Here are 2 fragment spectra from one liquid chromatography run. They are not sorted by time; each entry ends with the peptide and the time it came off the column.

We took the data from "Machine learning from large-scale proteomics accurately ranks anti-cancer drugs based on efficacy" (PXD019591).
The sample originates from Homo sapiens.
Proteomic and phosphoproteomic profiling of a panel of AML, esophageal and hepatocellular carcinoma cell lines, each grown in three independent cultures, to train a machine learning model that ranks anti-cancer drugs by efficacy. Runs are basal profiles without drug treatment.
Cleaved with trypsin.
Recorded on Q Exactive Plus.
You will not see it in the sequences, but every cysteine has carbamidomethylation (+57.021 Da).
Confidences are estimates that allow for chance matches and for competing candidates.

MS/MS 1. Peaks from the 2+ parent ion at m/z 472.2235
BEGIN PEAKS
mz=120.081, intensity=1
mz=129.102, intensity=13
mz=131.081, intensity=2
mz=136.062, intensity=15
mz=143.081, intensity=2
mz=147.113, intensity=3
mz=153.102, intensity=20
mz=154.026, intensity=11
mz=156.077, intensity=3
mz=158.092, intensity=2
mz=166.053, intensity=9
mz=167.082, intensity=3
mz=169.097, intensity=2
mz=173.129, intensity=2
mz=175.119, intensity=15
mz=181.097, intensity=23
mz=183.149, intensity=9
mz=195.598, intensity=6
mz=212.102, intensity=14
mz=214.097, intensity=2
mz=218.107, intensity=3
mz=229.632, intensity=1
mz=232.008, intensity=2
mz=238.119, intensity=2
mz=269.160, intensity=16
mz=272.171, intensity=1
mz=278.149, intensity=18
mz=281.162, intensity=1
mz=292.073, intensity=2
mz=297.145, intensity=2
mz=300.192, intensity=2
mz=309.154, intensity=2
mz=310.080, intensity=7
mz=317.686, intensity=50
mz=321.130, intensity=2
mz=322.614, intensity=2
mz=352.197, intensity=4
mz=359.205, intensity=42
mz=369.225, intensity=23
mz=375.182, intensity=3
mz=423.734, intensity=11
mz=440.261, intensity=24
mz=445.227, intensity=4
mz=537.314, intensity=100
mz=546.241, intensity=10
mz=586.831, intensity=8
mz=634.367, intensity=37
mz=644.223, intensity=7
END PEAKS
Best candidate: GAT(+79.97)PPAPPR
Match confidence: secure
Lower-ranked matches: n/a
Peaks accounted for:
ion	m/z
y1	175.12
y2	272.17
y3	369.23
y4	440.26
y5	537.31
y5++	269.16
y6	634.37
y6++	317.69
b3	310.08
y1-NH3	158.09
y3-NH3	352.20
y7-H3PO4++	359.21
b3-H3PO4	212.10
b4-H3PO4	309.15
int(PA)	169.10
Elution time: 31.3 minutes

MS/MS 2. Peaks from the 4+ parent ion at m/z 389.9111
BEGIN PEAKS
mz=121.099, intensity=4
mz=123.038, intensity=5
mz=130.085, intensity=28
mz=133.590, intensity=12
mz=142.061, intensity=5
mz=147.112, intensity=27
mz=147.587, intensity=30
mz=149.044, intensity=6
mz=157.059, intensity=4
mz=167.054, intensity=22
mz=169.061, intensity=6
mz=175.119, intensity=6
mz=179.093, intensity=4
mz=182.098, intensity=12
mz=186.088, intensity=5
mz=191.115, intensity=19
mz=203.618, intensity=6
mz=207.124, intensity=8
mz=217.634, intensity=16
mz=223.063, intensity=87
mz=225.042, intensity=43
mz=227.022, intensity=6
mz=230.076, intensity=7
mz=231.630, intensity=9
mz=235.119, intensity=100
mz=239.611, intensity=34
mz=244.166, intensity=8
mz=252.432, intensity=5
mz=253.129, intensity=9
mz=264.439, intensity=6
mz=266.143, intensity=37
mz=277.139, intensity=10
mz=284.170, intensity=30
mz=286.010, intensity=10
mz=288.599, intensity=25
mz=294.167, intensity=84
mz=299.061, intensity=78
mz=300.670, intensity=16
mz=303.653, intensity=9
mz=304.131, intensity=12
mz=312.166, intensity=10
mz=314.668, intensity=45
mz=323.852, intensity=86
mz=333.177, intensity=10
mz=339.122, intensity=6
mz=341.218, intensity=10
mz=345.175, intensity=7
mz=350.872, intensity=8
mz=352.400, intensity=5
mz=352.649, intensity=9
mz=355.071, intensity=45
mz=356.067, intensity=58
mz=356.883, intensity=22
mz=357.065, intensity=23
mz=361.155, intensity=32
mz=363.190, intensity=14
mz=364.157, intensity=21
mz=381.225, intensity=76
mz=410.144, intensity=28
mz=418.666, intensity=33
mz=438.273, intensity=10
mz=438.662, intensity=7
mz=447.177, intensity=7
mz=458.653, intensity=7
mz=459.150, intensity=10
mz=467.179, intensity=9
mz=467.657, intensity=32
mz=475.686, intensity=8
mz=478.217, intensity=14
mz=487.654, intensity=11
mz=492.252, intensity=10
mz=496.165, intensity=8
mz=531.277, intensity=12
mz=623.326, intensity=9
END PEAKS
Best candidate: RHS(+79.97)DENDGGQPHK
Match confidence: secure
Lower-ranked matches: n/a
Peaks accounted for:
ion	m/z
y1	147.11
y2	284.17
y3	381.23
y3++	191.12
y6	623.33
y6++	312.17
b2	294.17
b2++	147.59
b4++	288.60
b6++	410.14
b7++	467.66
b8++	496.17
y1-NH3	130.09
y4-NH3	492.25
y6-NH3++	303.65
b2-NH3	277.14
b3-H3PO4	363.19
b3-H3PO4++	182.10
b4-H3PO4	478.22
b4-H3PO4++	239.61
b5-H3PO4++	304.13
b6-H3PO4++	361.16
b7-H3PO4++	418.67
b7-H2O++	458.65
b8-H3PO4++	447.18
b8-NH3++	487.65
b9-H3PO4++	475.69
int(GQ)	186.09
int(PH-CO)	207.12
int(ND)	230.08
int(PH)	235.12
Elution time: 17.0 minutes